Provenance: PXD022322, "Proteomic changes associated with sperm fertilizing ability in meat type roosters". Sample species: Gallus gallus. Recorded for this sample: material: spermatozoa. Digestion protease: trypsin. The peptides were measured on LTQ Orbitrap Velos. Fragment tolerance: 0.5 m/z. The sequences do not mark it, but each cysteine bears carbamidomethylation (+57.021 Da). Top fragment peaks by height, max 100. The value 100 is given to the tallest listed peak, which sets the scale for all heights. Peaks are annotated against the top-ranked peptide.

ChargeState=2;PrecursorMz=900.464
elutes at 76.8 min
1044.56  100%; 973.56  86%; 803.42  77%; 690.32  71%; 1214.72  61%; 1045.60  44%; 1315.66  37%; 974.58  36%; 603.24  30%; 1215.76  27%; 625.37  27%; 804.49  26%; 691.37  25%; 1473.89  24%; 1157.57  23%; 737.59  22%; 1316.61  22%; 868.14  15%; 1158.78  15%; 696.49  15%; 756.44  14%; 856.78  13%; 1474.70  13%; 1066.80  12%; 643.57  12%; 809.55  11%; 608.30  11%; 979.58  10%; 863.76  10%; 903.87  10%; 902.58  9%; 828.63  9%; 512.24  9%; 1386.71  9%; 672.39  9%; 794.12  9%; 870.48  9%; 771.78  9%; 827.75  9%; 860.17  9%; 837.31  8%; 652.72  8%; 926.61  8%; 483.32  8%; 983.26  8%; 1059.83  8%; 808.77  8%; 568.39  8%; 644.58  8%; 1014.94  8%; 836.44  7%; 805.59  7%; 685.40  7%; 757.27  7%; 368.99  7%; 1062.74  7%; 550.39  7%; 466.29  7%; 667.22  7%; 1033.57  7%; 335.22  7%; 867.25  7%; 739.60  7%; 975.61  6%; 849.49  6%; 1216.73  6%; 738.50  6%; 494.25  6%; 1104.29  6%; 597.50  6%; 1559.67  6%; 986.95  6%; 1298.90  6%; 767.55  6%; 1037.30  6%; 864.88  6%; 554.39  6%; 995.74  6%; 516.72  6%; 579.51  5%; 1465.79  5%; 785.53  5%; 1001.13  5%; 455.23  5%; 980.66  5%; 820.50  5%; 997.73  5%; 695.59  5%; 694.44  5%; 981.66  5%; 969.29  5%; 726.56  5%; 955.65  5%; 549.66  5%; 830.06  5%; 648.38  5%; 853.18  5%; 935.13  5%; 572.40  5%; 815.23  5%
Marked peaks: 335.22 [y2 +CR], 466.29 [y3 +M], 603.24 [y4 +H], 690.32 [y5 +S], 803.42 [y6 +L], 902.58 [y7 +V], 973.56 [y8 +A], 1044.56 [y9 +A], 1157.57 [y10 +L], 579.51 [y10++], 1214.72 [y11 +G], 1315.66 [y12 +T], 1386.71 [y13 +A], 1473.89 [y14 +S], 737.59 [y14++], 794.12 [y15++ +L], 643.57 [b8], 756.44 [b9 +L], 827.75 [b10 +A], 997.73 [b12 +AV], 1465.79 [b16], 672.39 [y5-H2O], 955.65 [y8-H2O], 568.39 [b7-H2O], 625.37 [b8-H2O], 809.55 [b10-H2O], 979.58 [b12-H2O], 691.37 [y5 M+1], 757.27 [b9 M+1], 804.49 [y6 M+1], 974.58 [y8 M+1], 980.66 [b12-H2O M+1], 1045.60 [y9 M+1], 1215.76 [y11 M+1], 1316.61 [y12 M+1], 1474.70 [y14 M+1]
Match: AAALSATGLAAVLSHMCR
Assignment confidence: 99%
Mods: only the fixed ones; Elemental formula: C75H130N24O23S2; Explained intensity: 66%; Bonds covered: 14 of 17; From protein: hexokinase (HK3, A0A8V0Y5M6); Position in protein: 519-536; Observed mass: 1798.913 Da